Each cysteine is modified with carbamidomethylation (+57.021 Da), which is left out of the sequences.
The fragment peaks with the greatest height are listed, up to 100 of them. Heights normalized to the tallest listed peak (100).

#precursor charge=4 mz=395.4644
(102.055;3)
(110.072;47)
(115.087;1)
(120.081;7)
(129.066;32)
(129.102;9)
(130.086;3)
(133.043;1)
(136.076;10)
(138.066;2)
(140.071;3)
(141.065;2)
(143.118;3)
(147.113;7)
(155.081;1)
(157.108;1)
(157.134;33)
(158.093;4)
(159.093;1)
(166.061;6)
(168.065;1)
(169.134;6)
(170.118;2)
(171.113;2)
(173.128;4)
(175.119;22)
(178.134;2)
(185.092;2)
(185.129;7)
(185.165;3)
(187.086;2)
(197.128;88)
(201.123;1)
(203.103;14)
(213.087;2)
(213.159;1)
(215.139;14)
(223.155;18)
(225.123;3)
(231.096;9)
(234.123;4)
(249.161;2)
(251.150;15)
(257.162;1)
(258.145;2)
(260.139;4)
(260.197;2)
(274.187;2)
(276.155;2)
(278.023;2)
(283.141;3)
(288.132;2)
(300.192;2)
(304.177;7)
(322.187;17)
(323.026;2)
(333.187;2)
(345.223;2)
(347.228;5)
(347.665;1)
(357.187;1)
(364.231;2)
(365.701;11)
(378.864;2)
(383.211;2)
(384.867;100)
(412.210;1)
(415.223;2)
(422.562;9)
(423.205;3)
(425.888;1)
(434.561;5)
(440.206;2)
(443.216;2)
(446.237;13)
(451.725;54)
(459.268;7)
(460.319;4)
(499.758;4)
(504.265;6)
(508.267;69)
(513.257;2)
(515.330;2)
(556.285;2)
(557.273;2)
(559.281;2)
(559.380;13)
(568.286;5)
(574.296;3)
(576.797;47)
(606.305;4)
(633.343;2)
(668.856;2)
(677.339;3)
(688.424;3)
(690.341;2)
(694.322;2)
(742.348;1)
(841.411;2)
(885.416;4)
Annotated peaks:
175.119 y1 +R
274.187 y2 +V
345.223 y3 +A
459.268 y4 +N
574.296 y5 +D
365.701 y6 2+ +R
451.725 y8 2+ +GD
508.267 y9 2+ +I
576.797 y10 2+ +H
384.867 y10 3+
633.343 y11 2+ +I
422.562 y11 3+
668.856 y12 2+ +A
446.237 y12 3+
412.210 b11 3+
157.108 y1-H2O
158.093 y1-NH3
257.162 y2-NH3
556.285 y5-H2O
557.273 y5-NH3
357.187 y6-NH3 2+
885.416 y8-NH3
443.216 y8-NH3 2+
499.758 y9-NH3 2+
568.286 y10-NH3 2+
225.123 b2-H2O
102.055 a1
215.139 a2
143.118 int IG-CO
157.134 int IA-CO
171.113 int IG
185.129 int IA
223.155 int IH-CO
251.150 int IH
322.187 int AIH
364.231 int IHI
110.072 imm. H
Sequence: EIAIHIGDRDNAVR
Est. probability: 99%
Competing matches: none
Mods: none; Monoisotopic mass: 1577.8274 Da; Explained intensity: 62%; Backbone bonds with an ion: 11 of 13; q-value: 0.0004; From protein: Cytoskeleton-associated protein 5 (Ckap5, A2AGT5); Protein positions: 1370-1383; Species: Mus musculus; Measured neutral mass: 1577.828 Da

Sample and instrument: The origin of the sample is Mus musculus. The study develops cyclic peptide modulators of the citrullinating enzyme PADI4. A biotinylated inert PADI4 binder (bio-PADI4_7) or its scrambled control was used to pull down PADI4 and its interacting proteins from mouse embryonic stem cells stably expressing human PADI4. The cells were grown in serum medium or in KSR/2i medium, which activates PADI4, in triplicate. Sample details: strain: E14 mouse embryonic stem cells; material: cell lysate; genotype: stable expression of human PADI4; extract: cyclic peptide pull-down. The enzyme used for digestion was trypsin. The spectra come from Q Exactive, and fragmentation was by HCD.